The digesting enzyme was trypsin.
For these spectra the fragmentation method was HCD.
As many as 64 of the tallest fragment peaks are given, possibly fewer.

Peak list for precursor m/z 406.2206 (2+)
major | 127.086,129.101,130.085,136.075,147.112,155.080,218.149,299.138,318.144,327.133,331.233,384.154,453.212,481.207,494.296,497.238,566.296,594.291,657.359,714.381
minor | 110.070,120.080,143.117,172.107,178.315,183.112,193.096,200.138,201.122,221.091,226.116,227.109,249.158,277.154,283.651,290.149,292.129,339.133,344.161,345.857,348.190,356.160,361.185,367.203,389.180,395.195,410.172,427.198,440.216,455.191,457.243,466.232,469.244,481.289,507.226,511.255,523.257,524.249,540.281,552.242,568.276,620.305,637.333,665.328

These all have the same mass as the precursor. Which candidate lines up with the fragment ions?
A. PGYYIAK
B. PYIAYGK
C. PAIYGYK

A, namely PGYYIAK.

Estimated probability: 0.99
Annotated peaks: [(127.086, "a(2)"), (129.101, "y(1)-H2O"), (130.085, "y(1)-NH3"), (136.075, "immonium Y"), (147.112, "y(1)"), (155.080, "b(2)"), (193.096, "internal GY-CO"), (200.138, "y(2)-H2O"), (201.122, "y(2)-NH3"), (218.149, "y(2)"), (221.091, "internal GY"), (249.158, "internal YI-CO"), (277.154, "internal YI"), (290.149, "a(3)"), (299.138, "internal YY-CO"), (318.144, "b(3)"), (327.133, "internal YY"), (331.233, "y(3)"), (348.190, "internal YIA"), (384.154, "internal GYY"), (440.216, "internal YYI"), (453.212, "a(4)"), (481.207, "b(4)"), (494.296, "y(4)"), (497.238, "internal GYYI"), (511.255, "internal YYIA"), (566.296, "a(5)"), (594.291, "b(5)"), (637.333, "a(6)"), (657.359, "y(5)"), (665.328, "b(6)"), (714.381, "y(6)")]